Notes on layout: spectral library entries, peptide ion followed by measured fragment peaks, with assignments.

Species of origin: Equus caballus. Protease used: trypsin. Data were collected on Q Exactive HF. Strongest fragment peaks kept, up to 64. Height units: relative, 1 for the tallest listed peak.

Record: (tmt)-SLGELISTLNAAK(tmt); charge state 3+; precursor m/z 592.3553
120.081 Th / 0.072; 125.071 Th / 0.018; 136.075 Th / 0.130; 143.081 Th / 0.022 "internal AA"; 158.092 Th / 0.042 "internal NA-CO"; 161.092 Th / 0.025 "internal ST-CO"; 171.076 Th / 0.046 "internal ST-H2O"; 176.159 Th / 0.020
183.112 Th / 0.046 "internal IS-H2O"; 186.087 Th / 0.041 "internal NA"; 187.071 Th / 0.022 "internal GE"; 187.144 Th / 0.071 "internal TL-CO"; 188.159 Th / 0.018; 189.087 Th / 0.024 "internal ST"; 201.123 Th / 0.019 "internal IS"; 215.139 Th / 0.025 "internal TL"
228.134 Th / 0.049 "internal LN"; 230.170 Th / 0.318 "intact tag"; 238.155 Th / 0.036; 248.180 Th / 0.020; 266.150 Th / 0.022; 284.160 Th / 0.035; 289.207 Th / 0.016 "a1"; 296.196 Th / 0.032
299.171 Th / 0.018 "internal LNA"; 308.679 Th / 0.016; 317.201 Th / 0.065 "b1"; 321.107 Th / 0.069; 325.186 Th / 0.021; 365.220 Th / 0.051; 376.275 Th / 0.492 "y1"; 378.129 Th / 0.061
402.291 Th / 0.021 "a2"; 421.762 Th / 0.019; 430.286 Th / 0.086 "b2"; 447.312 Th / 0.526 "y2"; 456.273 Th / 0.018; 487.307 Th / 0.099 "b3"; 489.359 Th / 0.082; 503.285 Th / 0.016
518.350 Th / 0.265 "y3"; 528.336 Th / 0.026; 588.354 Th / 0.118 "a4"; 598.338 Th / 0.019 "b4-H2O"; 615.370 Th / 0.109 "y4-NH3"; 616.349 Th / 1.000 "b4"; 632.392 Th / 0.439 "y4"; 643.360 Th / 0.029
659.464 Th / 0.056; 701.439 Th / 0.113 "a5"; 711.423 Th / 0.017 "b5-H2O"; 728.449 Th / 0.042 "y5-NH3"; 729.433 Th / 0.991 "b5"; 745.475 Th / 0.047 "y5"; 814.522 Th / 0.028 "a6"; 842.517 Th / 0.144 "b6"
846.524 Th / 0.025 "y6"; 911.539 Th / 0.132 "b7-H2O"; 916.530 Th / 0.027 "y7-NH3"; 929.551 Th / 0.063 "b7"; 933.556 Th / 0.029 "y7"; 994.576 Th / 0.056; 1012.587 Th / 0.096 "b8-H2O"; 1030.599 Th / 0.021 "b8"
Estimated confidence: very high

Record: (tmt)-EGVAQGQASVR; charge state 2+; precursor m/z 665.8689
110.072 Th / 0.324; 112.087 Th / 0.085 "R-NH3 immonium"; 115.087 Th / 0.089; 116.071 Th / 0.074; 158.092 Th / 0.232 "y1-NH3"; 159.113 Th / 0.122 "internal SV-CO"; 175.119 Th / 1.000 "y1"; 176.159 Th / 0.074
186.087 Th / 0.192 "internal QG"; 187.107 Th / 0.121 "internal SV"; 200.103 Th / 0.137 "internal AQ"; 212.993 Th / 0.151; 230.170 Th / 0.679 "intact tag"; 230.177 Th / 0.142; 244.149 Th / 0.103; 248.180 Th / 0.575
257.124 Th / 0.077 "internal AQG"; 257.161 Th / 0.153 "y2-NH3"; 274.187 Th / 0.091 "y2"; 293.673 Th / 0.080; 297.119 Th / 0.100; 314.144 Th / 0.079 "internal QGQ"; 331.216 Th / 0.203 "a1"; 335.198 Th / 0.085
344.192 Th / 0.118 "y3-NH3"; 357.703 Th / 0.139; 359.212 Th / 0.308 "b1"; 361.218 Th / 0.076 "y3"; 386.214 Th / 0.097; 394.726 Th / 0.089; 402.218 Th / 0.111; 415.229 Th / 0.103 "y4-NH3"
416.234 Th / 0.367 "b2"; 432.256 Th / 0.081 "y4"; 485.762 Th / 0.100; 487.308 Th / 0.427 "a3"; 489.306 Th / 0.175; 515.303 Th / 0.827 "b3"; 586.340 Th / 0.535 "b4"; 617.336 Th / 0.200 "y6"
652.362 Th / 0.129; 656.862 Th / 0.190 "prec-H2O^2"; 686.403 Th / 0.088 "a5"; 714.399 Th / 0.422 "b5"; 716.368 Th / 0.122; 745.393 Th / 0.152 "y7"; 771.420 Th / 0.232 "b6"; 788.449 Th / 0.085
816.432 Th / 0.385 "y8"; 884.457 Th / 0.107; 899.480 Th / 0.307 "b7"; 915.498 Th / 0.079 "y9"; 970.517 Th / 0.176 "b8"; 971.492 Th / 0.097; 972.522 Th / 0.713 "y10"; 1039.538 Th / 0.148 "b9-H2O"
1057.549 Th / 0.167 "b9"; 1101.564 Th / 0.231; 1155.578 Th / 0.128; 1158.590 Th / 0.118; 1172.601 Th / 0.646; 1173.600 Th / 0.968; 1175.611 Th / 0.568; 1176.610 Th / 0.713
Estimated confidence: high

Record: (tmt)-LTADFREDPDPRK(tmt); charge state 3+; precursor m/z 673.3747
110.072 Th / 0.028; 115.087 Th / 0.015; 120.081 Th / 0.024 "F immonium"; 140.082 Th / 0.018; 169.097 Th / 0.019; 173.150 Th / 0.012; 175.119 Th / 0.052; 176.160 Th / 0.013
185.103 Th / 0.015; 186.153 Th / 0.011; 188.160 Th / 0.018; 194.129 Th / 0.012; 195.113 Th / 0.030; 213.087 Th / 0.014 "internal DP"; 230.170 Th / 0.285 "intact tag"; 245.181 Th / 0.012
248.180 Th / 0.054; 254.161 Th / 0.151 "internal PR"; 272.171 Th / 0.154; 287.150 Th / 0.028; 306.214 Th / 0.012; 306.705 Th / 0.066 "y3-NH3^2"; 314.717 Th / 0.025; 315.218 Th / 1.000 "y3^2"
315.257 Th / 0.033 "a1"; 337.187 Th / 0.020; 343.254 Th / 0.050 "b1"; 376.275 Th / 0.188 "y1"; 421.258 Th / 0.025 "y5^2"; 433.219 Th / 0.011 "internal FRE"; 444.301 Th / 0.028 "b2"; 454.277 Th / 0.015
467.271 Th / 0.012 "b6^2"; 471.303 Th / 0.044; 472.304 Th / 0.055; 474.313 Th / 0.024; 476.261 Th / 0.034; 489.277 Th / 0.013; 515.340 Th / 0.018 "b3"; 548.246 Th / 0.174 "internal DFRE"
553.314 Th / 0.020; 558.381 Th / 0.014; 572.396 Th / 0.015; 589.306 Th / 0.116 "b8^2"; 602.361 Th / 0.018; 612.402 Th / 0.110 "y3-NH3"; 629.429 Th / 0.393 "y3"; 630.366 Th / 0.239 "b4"
651.863 Th / 0.012; 659.352 Th / 0.016; 688.341 Th / 0.019; 694.879 Th / 0.012 "y9^2"; 695.345 Th / 0.076 "b10^2"; 760.325 Th / 0.134; 777.434 Th / 0.014 "b5"; 1019.479 Th / 0.011
1020.479 Th / 0.017; 1105.620 Th / 0.024; 1160.583 Th / 0.025 "b8-NH3"; 1177.604 Th / 0.113 "b8"; 1231.554 Th / 0.011; 1232.560 Th / 0.017; 1317.700 Th / 0.014; 1389.685 Th / 0.071 "b10"
Estimated confidence: very high

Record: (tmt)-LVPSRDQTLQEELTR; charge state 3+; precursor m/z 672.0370
110.072 Th / 0.115; 112.087 Th / 0.164 "R-NH3 immonium"; 115.087 Th / 0.100; 116.071 Th / 0.111; 144.077 Th / 0.075; 158.092 Th / 0.242 "y1-NH3"; 158.137 Th / 0.067; 175.119 Th / 0.858 "y1"
186.132 Th / 0.087; 187.144 Th / 0.077 "internal TL-CO"; 188.160 Th / 0.115; 215.139 Th / 0.109 "internal TL"; 230.170 Th / 0.884 "intact tag"; 241.081 Th / 0.069; 248.180 Th / 0.243; 258.108 Th / 0.075 "internal QE"
259.140 Th / 0.219 "y2-NH3"; 276.167 Th / 0.108 "y2"; 315.259 Th / 0.217 "a1"; 324.166 Th / 0.140; 343.254 Th / 0.659 "b1"; 372.224 Th / 0.081 "y3-NH3"; 376.275 Th / 0.130; 389.250 Th / 0.329 "y3"
391.757 Th / 0.085 "b5^2"; 400.763 Th / 0.085; 413.279 Th / 0.120; 414.327 Th / 0.122 "a2"; 439.193 Th / 0.107; 442.322 Th / 1.000 "b2"; 449.271 Th / 0.226 "b6^2"; 518.293 Th / 0.288 "y4"
549.827 Th / 0.078; 563.824 Th / 0.102 "b8^2"; 606.369 Th / 0.109; 620.367 Th / 0.154 "b9^2"; 626.407 Th / 0.111 "b4"; 647.335 Th / 0.220 "y5"; 657.367 Th / 0.117; 666.040 Th / 0.068 "prec-H2O^3"
670.399 Th / 0.076; 684.396 Th / 0.275 "b10^2"; 734.919 Th / 0.153; 748.917 Th / 0.358 "b11^2"; 758.366 Th / 0.098 "y6-NH3"; 765.480 Th / 0.085 "b5-NH3"; 775.393 Th / 0.301 "y6"; 778.392 Th / 0.085 "y13-NH3^2"
786.902 Th / 0.225 "y13^2"; 799.441 Th / 0.196; 813.438 Th / 0.389 "b12^2"; 836.436 Th / 0.154 "y14^2"; 880.509 Th / 0.137 "b6-NH3"; 888.478 Th / 0.272 "y7"; 892.980 Th / 0.075; 919.991 Th / 0.079
920.487 Th / 0.097; 928.496 Th / 0.221; 928.998 Th / 0.589; 989.525 Th / 0.171 "y8"; 1100.560 Th / 0.077 "y9-NH3"; 1117.586 Th / 0.156 "y9"; 1232.611 Th / 0.125 "y10"; 1555.768 Th / 0.101 "y13-NH3"
Estimated confidence: very high